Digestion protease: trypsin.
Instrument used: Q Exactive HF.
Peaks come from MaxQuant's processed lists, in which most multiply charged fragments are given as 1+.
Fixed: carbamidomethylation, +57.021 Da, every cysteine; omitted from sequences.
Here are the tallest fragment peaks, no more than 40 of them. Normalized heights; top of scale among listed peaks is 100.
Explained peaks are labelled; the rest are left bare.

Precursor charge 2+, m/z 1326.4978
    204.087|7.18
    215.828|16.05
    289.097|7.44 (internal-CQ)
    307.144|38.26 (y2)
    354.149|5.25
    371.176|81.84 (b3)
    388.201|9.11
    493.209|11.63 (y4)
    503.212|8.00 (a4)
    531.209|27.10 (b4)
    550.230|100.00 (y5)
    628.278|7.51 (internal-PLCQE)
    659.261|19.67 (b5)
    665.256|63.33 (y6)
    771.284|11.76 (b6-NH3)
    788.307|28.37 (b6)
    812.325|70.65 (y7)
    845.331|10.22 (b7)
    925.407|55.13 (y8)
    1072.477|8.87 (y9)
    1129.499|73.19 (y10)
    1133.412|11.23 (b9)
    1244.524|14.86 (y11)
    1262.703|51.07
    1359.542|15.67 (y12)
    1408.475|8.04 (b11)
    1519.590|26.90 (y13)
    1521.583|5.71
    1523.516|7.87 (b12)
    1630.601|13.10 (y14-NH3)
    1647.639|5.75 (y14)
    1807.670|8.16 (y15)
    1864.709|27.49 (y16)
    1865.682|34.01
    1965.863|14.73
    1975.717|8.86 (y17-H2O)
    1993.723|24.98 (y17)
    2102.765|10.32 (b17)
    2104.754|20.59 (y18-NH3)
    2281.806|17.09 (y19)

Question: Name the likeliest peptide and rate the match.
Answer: CPLCQEGCQCDDGFLFDGGECK
Estimated probability: 0.99